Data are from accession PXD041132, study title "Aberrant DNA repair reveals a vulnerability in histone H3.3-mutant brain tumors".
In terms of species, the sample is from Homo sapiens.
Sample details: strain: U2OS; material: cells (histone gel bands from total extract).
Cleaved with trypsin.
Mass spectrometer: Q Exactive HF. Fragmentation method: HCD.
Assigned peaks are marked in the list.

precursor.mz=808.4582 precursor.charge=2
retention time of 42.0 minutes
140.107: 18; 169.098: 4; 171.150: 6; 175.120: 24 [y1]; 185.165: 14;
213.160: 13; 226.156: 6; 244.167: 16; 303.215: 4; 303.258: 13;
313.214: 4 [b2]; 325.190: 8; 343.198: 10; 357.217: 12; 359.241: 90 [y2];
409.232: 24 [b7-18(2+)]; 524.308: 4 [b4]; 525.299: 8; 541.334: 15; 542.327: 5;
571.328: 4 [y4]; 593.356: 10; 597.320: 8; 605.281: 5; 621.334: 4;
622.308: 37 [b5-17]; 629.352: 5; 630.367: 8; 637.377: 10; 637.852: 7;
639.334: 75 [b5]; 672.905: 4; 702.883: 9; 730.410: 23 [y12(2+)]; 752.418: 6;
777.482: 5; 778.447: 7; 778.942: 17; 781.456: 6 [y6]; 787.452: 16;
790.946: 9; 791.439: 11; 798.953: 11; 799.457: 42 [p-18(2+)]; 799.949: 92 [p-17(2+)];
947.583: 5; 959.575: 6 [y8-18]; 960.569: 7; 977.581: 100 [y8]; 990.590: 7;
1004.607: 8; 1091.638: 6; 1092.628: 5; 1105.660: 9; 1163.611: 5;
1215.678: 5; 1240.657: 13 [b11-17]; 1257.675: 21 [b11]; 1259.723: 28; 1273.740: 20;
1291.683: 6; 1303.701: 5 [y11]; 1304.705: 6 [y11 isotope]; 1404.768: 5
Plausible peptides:
1. RRPNDPVPIPDK[Propionyl]R | fairly high, 90%
Mods: propionylation on K12; Chemical formula: C70H118N24O20; Monoisotopic mass: 1614.8954 Da; Mass error: +4.0 ppm; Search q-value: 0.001; Precursor neutral mass: 1614.902 Da; Stretches of unproven order: P3-N4, P6-V7, P8-I9, P10-D11